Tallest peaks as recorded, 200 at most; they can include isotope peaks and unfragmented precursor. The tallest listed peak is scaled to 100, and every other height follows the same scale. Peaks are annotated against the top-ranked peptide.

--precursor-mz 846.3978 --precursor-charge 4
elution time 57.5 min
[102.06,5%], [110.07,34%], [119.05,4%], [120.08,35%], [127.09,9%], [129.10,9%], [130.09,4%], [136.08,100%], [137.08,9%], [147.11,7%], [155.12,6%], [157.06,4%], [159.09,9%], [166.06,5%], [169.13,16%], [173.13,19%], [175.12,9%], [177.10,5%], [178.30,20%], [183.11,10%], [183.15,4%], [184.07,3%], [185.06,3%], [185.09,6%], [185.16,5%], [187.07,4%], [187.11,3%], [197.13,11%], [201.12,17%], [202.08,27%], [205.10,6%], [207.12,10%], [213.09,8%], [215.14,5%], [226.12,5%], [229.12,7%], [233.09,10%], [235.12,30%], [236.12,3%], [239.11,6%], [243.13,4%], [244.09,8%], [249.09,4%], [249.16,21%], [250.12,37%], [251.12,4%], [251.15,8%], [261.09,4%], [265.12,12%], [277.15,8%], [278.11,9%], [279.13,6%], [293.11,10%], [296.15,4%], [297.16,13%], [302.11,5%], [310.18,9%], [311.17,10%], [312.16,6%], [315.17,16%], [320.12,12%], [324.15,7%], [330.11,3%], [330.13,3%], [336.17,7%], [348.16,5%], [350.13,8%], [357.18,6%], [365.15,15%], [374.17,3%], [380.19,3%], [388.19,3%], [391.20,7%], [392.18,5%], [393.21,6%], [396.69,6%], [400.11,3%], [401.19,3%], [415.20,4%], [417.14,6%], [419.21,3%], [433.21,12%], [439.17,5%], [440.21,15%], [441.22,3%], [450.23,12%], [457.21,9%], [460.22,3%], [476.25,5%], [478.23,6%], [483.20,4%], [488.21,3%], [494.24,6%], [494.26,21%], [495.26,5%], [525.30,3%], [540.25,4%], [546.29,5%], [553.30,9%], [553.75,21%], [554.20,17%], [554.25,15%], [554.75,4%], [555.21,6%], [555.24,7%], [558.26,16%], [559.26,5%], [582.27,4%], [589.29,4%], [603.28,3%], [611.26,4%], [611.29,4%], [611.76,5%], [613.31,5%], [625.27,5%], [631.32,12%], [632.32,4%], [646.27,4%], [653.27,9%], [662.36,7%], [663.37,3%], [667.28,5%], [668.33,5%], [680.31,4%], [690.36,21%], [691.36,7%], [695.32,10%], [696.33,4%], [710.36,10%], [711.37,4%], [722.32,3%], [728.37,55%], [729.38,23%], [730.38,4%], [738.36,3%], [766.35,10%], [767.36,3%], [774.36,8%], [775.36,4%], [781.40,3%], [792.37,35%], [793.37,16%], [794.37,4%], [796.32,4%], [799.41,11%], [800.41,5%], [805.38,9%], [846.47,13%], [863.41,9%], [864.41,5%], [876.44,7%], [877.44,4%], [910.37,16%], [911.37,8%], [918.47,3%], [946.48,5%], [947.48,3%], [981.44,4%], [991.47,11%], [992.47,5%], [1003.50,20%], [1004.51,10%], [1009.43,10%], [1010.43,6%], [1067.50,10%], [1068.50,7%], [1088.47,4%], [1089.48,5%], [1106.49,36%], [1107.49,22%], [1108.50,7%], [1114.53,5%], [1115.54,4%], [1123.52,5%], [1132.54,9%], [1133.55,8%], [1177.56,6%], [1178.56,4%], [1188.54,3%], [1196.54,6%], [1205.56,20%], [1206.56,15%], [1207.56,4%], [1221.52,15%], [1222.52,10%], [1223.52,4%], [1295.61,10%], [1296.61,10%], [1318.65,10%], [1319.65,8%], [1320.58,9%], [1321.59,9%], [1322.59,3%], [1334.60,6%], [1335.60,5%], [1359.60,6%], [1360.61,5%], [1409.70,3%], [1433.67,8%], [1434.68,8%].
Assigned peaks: 147.11 -> y1 +K, 310.18 -> y2 +Y, 457.21 -> y3 +M[+15.9949], 558.26 -> y4 +T, 695.32 -> y5 +H, 348.16 -> y5++, 792.37 -> y6 +P, 396.69 -> y6++, 863.41 -> y7 +A, 1067.50 -> y9 +GF, 1196.54 -> y10 +E, 1359.60 -> y11 +Y, 201.12 -> b2 +LS, 315.17 -> b3 +N, 478.23 -> b4 +Y, 129.10 -> y1-H2O, 130.09 -> y1-NH3, 393.21 -> y3-CH4SO, 494.26 -> y4-CH4SO, 540.25 -> y4-H2O, 631.32 -> y5-CH4SO, 728.37 -> y6-CH4SO, 774.36 -> y6-H2O, 799.41 -> y7-CH4SO, 946.48 -> y8-CH4SO, 1003.50 -> y9-CH4SO, 1132.54 -> y10-CH4SO, 1295.61 -> y11-CH4SO, 183.11 -> b2-H2O, 297.16 -> b3-H2O, 460.22 -> b4-H2O, 173.13 -> a2, 450.23 -> a4, 311.17 -> int. PVN, 312.16 -> int. DPV, 330.13 -> int. DDV, 336.17 -> int. PHT, 350.13 -> int. YEG, 357.18 -> int. NEL, 365.15 -> int. SNY, 380.19 -> int. ELH, 391.20 -> int. NYL, 392.18 -> int. YLD, 417.14 -> int. WDD, 439.17 -> int. HWD, 440.21 -> int. PVNE, 483.20 -> int. PHTM[+15.9949], 494.24 -> int. NELH, 553.30 -> int. PVNEL, 554.20 -> int. HWDD, 646.27 -> int. PHTM[+15.9949]Y, 690.36 -> int. PVNELH, 102.06 -> immonium E, 110.07 -> immonium H, 120.08 -> immonium F, 136.08 -> immonium Y, 159.09 -> immonium W, 137.08 -> immonium Y M+1, 441.22 -> int. PVNE M+1, 495.26 -> y4-CH4SO M+1, 555.21 -> int. HWDD M+1, 559.26 -> y4 M+1, 632.32 -> y5-CH4SO M+1, 691.36 -> int. PVNELH M+1, 729.38 -> y6-CH4SO M+1, 730.38 -> y6-CH4SO M+2, 775.36 -> y6-H2O M+1, 793.37 -> y6 M+1, 794.37 -> y6 M+2, 800.41 -> y7-CH4SO M+1, 864.41 -> y7 M+1, 947.48 -> y8-CH4SO M+1, 1004.51 -> y9-CH4SO M+1, 1068.50 -> y9 M+1, 1133.55 -> y10-CH4SO M+1, 1296.61 -> y11-CH4SO M+1, 1360.61 -> y11 M+1
Match: LSNYLDPVNELHWDDVIYEGFAPHTM[+15.9949]YK
P(correct): 90%
Calculated monoisotopic mass: 3381.5652 Da
Precursor mass error: -0.9 ppm
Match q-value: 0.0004
Order not fixed by the main ion series: L1-S2, L5-I17, G20-F21

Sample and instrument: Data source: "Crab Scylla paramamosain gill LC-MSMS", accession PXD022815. The sample derives from Scylla paramamosain. Peptides were produced with trypsin as the protease. Precursors were fragmented using HCD; instrument: Orbitrap Fusion Lumos.